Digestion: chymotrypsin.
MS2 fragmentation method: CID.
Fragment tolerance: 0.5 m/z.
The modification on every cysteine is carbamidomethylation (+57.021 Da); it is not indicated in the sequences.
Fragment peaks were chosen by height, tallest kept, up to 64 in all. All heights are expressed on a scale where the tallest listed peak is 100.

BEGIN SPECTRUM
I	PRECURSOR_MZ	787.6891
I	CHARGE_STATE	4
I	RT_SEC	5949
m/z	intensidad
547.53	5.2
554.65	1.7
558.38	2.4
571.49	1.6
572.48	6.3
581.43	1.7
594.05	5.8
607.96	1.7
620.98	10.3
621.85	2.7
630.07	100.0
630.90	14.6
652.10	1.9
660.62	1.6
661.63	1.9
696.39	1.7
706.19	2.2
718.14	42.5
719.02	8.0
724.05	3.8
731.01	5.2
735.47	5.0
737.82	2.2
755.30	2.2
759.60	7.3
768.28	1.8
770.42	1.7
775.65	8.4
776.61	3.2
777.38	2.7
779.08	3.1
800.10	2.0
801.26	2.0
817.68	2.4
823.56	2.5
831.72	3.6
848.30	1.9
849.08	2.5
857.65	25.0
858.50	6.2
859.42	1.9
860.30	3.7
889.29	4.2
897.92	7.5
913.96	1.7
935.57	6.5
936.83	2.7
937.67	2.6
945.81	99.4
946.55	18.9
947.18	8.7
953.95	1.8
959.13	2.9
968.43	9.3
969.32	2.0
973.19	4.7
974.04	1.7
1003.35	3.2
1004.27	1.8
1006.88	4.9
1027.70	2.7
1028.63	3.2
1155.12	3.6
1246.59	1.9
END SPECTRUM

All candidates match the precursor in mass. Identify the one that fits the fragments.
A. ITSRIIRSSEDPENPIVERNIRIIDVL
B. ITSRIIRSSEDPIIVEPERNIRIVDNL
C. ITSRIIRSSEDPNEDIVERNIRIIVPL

Candidate C.

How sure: probable
Fragment matches:
b_11-H2O^2 620.98
b_11^2 630.07
y_12^2 718.14
y_13^2 775.65
b_15^2 857.65
y_16^2 945.81